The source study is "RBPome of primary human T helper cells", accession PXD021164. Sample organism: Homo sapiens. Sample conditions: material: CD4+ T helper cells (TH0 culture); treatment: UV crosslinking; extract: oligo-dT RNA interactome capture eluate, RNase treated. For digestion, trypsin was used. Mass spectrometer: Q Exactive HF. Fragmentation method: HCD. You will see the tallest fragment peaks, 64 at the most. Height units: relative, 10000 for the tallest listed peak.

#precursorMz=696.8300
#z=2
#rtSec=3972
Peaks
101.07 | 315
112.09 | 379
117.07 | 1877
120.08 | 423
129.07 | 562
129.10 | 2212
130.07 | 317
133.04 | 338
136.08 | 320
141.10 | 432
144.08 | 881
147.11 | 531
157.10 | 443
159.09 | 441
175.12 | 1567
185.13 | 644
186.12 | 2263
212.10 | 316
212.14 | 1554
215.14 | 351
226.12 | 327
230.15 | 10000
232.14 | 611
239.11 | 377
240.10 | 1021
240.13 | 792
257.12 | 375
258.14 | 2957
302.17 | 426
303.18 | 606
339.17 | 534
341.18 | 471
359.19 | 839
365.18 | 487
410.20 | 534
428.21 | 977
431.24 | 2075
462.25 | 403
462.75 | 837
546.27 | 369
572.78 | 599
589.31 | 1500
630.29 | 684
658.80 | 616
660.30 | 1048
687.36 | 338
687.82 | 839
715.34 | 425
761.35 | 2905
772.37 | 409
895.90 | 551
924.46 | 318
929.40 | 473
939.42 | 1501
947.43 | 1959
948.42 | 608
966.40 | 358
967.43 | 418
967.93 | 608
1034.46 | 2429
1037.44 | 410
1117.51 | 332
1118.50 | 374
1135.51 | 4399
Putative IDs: {"(+57.02)-SLTSWTNDQGAR": "50%"}
Peak identities: 101.07 -> Imm-Q | 112.09 -> Imm-R-NH3 | 117.07 -> a1 | 129.07 -> int GA | 159.09 -> Imm-W | 175.12 -> y1 | 215.14 -> int LT | 230.15 -> a2 | 240.13 -> b2-H2O | 257.12 -> int QGA | 258.14 -> b2 | 302.17 -> int LTS | 303.18 -> y3 | 341.18 -> b3-H2O | 359.19 -> b3 | 428.21 -> b4-H2O | 431.24 -> y4 | 546.27 -> y5 | 660.30 -> y6 | 687.82 -> prec-H2O++ | 715.34 -> b6-H2O | 761.35 -> y7 | 947.43 -> y8 | 1034.46 -> y9 | 1117.51 -> y10-H2O | 1118.50 -> y10-NH3 | 1135.51 -> y10